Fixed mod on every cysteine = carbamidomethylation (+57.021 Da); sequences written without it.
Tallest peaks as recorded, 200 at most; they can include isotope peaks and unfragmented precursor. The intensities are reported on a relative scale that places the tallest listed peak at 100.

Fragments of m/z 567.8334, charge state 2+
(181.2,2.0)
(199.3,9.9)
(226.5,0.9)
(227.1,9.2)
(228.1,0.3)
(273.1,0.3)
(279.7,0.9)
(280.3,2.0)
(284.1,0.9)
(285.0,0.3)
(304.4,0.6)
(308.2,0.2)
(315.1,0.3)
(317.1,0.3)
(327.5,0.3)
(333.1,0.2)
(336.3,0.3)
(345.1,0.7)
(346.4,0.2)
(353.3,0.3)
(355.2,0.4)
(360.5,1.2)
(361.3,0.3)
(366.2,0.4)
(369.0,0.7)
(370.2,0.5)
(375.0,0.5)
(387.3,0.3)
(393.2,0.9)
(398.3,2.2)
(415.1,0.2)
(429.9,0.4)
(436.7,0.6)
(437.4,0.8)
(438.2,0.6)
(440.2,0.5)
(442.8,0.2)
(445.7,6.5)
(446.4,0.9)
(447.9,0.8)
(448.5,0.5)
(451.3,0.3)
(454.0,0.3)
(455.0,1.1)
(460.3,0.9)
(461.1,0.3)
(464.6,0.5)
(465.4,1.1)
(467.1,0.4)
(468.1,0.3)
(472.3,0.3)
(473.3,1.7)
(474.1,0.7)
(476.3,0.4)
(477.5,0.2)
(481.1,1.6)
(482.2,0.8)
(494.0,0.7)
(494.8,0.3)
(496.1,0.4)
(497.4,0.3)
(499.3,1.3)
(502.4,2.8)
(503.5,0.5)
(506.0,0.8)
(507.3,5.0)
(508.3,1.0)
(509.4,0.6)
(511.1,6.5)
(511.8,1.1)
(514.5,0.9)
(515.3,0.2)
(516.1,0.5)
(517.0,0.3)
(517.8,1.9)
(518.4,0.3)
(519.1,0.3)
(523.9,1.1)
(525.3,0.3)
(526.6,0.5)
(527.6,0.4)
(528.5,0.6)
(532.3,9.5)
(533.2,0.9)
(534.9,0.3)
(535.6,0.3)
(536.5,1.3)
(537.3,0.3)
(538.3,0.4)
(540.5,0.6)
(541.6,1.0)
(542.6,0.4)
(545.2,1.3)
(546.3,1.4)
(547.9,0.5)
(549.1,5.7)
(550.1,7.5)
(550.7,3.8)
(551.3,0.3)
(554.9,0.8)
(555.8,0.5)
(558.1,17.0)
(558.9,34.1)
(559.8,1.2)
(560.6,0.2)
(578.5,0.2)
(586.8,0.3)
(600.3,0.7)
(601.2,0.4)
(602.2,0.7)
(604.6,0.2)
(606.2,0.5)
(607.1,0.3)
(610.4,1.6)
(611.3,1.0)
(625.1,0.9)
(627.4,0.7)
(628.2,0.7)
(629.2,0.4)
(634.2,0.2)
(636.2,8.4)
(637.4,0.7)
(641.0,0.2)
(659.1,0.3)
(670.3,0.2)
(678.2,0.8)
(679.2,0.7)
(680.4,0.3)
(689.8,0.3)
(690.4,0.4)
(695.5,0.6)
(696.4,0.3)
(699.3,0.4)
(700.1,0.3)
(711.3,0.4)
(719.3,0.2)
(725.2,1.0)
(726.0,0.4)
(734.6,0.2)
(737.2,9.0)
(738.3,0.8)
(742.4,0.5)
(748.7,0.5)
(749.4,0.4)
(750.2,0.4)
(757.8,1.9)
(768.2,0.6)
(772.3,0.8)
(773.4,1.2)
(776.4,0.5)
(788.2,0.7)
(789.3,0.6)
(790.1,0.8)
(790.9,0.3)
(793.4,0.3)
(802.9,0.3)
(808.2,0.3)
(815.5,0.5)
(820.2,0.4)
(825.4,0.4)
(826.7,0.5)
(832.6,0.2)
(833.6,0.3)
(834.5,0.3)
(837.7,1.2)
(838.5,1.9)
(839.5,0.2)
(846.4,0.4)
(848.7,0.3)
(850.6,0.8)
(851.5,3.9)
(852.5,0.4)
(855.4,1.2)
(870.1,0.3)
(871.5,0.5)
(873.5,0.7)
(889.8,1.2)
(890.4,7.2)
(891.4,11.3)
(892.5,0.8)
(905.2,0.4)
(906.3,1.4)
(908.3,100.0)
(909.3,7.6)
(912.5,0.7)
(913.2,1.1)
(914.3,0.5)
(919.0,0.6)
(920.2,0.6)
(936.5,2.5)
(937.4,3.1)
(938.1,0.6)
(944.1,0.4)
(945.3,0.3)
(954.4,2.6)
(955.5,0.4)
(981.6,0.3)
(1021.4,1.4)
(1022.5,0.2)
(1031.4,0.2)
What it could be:
* IIGNTENLVR[Label:13C(6)], 99%
PTMs: a heavy SILAC label on R10
Formula: C42[13C]6H85N15O16
Calculated monoisotopic mass: 1133.6500 Da
Precursor mass error: +2.0 ppm
Explained intensity: 61%
Bond coverage: 7 of 9
Peaks accounted for:
  908.3 y8
  558.9 precursor-H2O^2
  891.4 y8-NH3
  199.3 a2
  227.1 b2
  737.2 y6
  636.2 y5
  909.3 y8 13C
  890.4 y8-H2O
  445.7 y8-H2O^2
  511.1 y9^2
  507.3 y4
  851.5 y7
  937.4 b9-NH3
  502.4 y9-H2O^2
  954.4 b9
  936.5 b9-H2O
  398.3 b4
  508.3 y4 13C
  738.3 y6 13C
  892.5 y8-NH3 13C
  955.5 b9 13C
  852.5 y7 13C

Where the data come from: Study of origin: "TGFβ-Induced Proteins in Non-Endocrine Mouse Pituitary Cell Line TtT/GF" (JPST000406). The biological source of the sample is Mus musculus. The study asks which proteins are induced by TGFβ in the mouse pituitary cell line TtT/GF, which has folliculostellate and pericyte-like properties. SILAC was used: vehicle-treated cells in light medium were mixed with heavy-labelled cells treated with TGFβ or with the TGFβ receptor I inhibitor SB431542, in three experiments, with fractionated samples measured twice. Recorded for this sample: strain: TtT/GF; material: cultured cells; silac mix: vehicle (light) and TGFβ (heavy); fraction: fraction 10. Digestion of the proteins employed trypsin. These spectra were measured on LTQ Orbitrap. Low-resolution MS/MS; allow 0.5 m/z on fragment masses.